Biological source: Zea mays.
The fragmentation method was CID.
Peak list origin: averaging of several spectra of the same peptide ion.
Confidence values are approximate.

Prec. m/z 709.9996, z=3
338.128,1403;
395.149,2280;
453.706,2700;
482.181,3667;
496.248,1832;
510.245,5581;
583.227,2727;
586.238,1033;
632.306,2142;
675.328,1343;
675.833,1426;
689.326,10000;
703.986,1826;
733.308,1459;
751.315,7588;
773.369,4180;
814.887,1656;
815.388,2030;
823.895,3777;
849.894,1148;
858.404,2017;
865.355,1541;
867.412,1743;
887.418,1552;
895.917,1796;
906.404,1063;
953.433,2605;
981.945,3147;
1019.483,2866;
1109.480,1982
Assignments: b12²⁺ 689.326, y8 751.315, b9²⁺ 510.245, b14²⁺ 773.369, b15²⁺ 823.895, y5 482.181, b19²⁺ 981.945, b9 1019.483, y6 583.227, b8²⁺ 453.706, b18²⁺ 953.433, y4 395.149, b11²⁺ 632.306, b15-NH3²⁺ 815.388, b16-H2O²⁺ 858.404, y11 1109.480, precursor-H2O³⁺ 703.986, b17²⁺ 895.917, b16²⁺ 867.412, b15-H2O²⁺ 814.887, y9 865.355, y8-H2O 733.308, y3 338.128, b8 906.404
Proposed peptide: RPNHSGEQLPFNPATSGN[+0.9840]GF (0.99)
Modified residues: deamidation on N18